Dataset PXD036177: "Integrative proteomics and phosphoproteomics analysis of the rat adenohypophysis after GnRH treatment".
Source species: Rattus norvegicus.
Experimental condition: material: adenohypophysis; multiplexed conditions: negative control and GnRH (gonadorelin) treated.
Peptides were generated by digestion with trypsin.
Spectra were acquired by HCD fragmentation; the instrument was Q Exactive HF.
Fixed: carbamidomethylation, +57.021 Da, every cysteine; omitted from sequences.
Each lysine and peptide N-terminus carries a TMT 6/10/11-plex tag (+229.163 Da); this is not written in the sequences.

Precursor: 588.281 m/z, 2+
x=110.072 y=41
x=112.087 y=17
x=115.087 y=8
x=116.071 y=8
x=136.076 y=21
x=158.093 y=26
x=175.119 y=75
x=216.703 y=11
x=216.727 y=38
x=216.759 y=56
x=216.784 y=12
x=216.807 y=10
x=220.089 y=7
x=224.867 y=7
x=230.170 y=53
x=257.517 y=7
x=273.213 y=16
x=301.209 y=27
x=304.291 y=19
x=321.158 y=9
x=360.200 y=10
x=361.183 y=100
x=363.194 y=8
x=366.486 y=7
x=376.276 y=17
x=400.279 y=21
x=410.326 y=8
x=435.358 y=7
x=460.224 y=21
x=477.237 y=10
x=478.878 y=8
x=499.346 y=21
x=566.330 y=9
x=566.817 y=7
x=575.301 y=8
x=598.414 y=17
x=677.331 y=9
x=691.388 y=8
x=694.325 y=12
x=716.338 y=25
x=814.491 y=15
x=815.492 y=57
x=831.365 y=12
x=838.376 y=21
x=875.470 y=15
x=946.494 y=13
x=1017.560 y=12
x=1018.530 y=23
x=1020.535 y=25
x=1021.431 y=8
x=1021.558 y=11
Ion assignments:
175.12	y1
716.34	y6
831.37	y7
460.22	b2
694.33	b4
838.38	b6
158.09	y1-NH3
321.16	y2-NH3
112.09	imm R-NH3
136.08	imm Y
230.17	tag ion
Best hit: DDFSSGYR
Est. probability: 98%
Chemical formula: C48[13C]4H75N12[15N]O18; Calculated monoisotopic mass: 1174.5458 Da; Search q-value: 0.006; From protein: Eukaryotic translation initiation factor 4H (Eif4h, Q5XI72); Protein positions: 152-159; Protein's organism: Rattus norvegicus; Neutral mass: 1174.547 Da